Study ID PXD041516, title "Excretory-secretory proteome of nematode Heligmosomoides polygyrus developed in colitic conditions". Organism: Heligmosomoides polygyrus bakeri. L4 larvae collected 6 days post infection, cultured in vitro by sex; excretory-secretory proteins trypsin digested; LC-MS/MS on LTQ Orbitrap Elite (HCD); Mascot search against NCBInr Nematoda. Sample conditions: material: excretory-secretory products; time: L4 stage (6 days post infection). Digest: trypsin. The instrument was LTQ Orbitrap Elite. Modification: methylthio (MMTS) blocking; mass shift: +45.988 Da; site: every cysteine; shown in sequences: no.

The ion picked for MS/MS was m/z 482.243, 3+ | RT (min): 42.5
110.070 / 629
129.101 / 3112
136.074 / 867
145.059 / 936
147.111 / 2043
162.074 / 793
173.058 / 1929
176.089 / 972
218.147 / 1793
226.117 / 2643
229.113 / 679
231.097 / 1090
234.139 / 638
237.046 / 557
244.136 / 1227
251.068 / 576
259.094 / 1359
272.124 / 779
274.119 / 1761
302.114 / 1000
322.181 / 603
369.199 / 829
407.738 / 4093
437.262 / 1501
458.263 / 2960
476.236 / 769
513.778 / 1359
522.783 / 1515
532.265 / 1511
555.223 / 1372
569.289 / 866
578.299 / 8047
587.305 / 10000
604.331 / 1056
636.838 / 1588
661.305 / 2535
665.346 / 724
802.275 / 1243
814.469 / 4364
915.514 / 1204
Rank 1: DGVEETPIKEEAK (prob. 99%)
Mods: none | Share of listed intensity explained: 65% | Backbone bonds with an ion: 10 of 12 | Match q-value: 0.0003 | Organism: Heligmosomoides polygyrus
Peak identities:
y10^2+: 587.305
y10-H2O^2+: 578.299
y7: 814.469
y7^2+: 407.738
y8^2+: 458.263
y1: 147.111
b2: 173.058
y2: 218.147
y11^2+: 636.838
y9^2+: 522.783
int(EE): 259.094
y9-H2O^2+: 513.778
y8: 915.514
int(ET): 231.097
y5: 604.331
a2: 145.059
b3: 272.124
y4: 476.236
y12^2+: 665.346